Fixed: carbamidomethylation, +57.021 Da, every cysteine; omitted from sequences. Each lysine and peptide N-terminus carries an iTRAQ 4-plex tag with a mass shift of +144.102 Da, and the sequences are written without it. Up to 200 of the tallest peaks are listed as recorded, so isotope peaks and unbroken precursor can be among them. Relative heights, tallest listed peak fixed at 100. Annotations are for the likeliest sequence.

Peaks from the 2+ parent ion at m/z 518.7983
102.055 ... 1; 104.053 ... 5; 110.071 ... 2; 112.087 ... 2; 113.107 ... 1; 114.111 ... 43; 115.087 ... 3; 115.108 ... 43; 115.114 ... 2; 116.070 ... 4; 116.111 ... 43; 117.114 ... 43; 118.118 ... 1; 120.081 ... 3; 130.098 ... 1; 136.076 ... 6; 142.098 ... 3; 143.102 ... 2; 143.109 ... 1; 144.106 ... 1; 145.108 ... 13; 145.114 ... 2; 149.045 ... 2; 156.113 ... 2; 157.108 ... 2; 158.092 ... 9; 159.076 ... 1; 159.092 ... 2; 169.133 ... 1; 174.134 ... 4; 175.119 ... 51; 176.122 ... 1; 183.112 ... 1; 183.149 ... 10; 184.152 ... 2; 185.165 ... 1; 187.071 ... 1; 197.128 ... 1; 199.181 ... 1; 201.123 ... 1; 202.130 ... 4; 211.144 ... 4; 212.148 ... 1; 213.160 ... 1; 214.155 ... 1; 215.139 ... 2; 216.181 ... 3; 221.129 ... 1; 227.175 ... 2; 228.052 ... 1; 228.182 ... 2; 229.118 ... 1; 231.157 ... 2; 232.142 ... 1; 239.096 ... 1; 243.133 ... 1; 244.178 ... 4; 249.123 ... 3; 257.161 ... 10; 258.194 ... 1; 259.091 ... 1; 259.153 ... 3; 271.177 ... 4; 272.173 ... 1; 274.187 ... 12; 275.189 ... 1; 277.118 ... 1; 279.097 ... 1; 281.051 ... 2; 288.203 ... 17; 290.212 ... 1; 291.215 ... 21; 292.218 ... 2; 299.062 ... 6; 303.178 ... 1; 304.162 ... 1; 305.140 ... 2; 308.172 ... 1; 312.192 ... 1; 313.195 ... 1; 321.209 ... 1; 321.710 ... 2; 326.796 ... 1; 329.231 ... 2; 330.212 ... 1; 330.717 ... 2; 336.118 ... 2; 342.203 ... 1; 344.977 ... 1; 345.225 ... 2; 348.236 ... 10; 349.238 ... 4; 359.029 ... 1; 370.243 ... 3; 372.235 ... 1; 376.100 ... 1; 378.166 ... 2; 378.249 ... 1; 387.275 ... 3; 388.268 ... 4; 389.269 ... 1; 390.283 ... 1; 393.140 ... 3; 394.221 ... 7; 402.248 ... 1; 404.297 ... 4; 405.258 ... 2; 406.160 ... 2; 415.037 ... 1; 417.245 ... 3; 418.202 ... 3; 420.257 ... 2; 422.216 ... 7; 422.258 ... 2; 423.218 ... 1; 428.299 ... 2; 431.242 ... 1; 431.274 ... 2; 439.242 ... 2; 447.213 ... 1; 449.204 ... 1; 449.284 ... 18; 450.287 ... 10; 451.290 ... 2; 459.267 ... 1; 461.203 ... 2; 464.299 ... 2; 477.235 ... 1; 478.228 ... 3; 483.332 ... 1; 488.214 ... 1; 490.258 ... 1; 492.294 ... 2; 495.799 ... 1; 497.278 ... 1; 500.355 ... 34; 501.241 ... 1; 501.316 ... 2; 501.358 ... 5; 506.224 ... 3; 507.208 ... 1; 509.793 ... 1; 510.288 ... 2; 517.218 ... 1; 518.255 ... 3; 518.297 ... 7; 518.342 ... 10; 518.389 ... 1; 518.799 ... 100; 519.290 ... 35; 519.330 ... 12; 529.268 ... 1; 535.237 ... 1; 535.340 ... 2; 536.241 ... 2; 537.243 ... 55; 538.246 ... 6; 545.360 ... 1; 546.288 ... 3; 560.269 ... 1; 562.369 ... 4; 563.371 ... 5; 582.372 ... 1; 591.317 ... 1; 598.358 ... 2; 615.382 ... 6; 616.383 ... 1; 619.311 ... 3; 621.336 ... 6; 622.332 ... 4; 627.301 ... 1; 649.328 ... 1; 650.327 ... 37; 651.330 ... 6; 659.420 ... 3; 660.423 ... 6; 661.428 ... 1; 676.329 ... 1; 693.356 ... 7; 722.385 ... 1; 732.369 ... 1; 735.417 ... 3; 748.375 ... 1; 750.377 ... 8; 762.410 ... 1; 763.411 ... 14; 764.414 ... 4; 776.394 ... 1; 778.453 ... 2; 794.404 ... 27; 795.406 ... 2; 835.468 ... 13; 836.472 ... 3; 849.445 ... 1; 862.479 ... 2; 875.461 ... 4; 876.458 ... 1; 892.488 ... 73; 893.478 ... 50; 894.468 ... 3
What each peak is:
175.119,y1
274.187,y2
387.275,y3
500.355,y4
615.382,y5
778.453,y6
835.468,y7
202.130,b1
259.153,b2
422.216,b3
537.243,b4
650.327,b5
763.411,b6
862.479,b7
157.108,y1-18
158.092,y1-17
257.161,y2-17
370.243,y3-17
483.332,y4-17
598.358,y5-17
174.134,a1
231.157,a2
394.221,a3
622.332,a5
735.417,a6
509.793,parent-18^2
510.288,parent-17^2
518.799,parent^2
185.165,int. LV-28
199.181,int. LL-28
201.123,int. DL-28
213.160,int. LV
227.175,int. LL
229.118,int. DL
279.097,int. YD
336.118,int. GYD
342.203,int. DLL
449.204,int. GYDL
112.087,immonium R-17
136.076,immonium Y
145.108,tag ion
114.111,reporter
115.108,reporter
115.114,reporter
116.111,reporter
117.114,reporter
118.118,reporter iso1
176.122,y1 iso1
275.189,y2 iso1
423.218,b3 iso1
501.358,y4 iso1
538.246,b4 iso1
616.383,y5 iso1
651.330,b5 iso1
764.414,b6 iso1
836.472,y7 iso1
First choice: GGYDLLVR
Estimated probability: 99%
PTMs: only the fixed ones
Calculated mass: 1035.5835 Da
Mass error: -1.4 ppm
Explained intensity: 53%
Bonds covered: 7 of 7
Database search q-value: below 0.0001
From protein: Coatomer subunit gamma-2 (Copg2, Q9QXK3)
Observed mass: 1035.582 Da

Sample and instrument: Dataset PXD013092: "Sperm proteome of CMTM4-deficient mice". Sampled organism(s): Mus musculus. Sample details: material: sperm; itraq mix: Cmtm4 knockout and wild type. The proteins underwent trypsin digestion. Instrument | Q Exactive.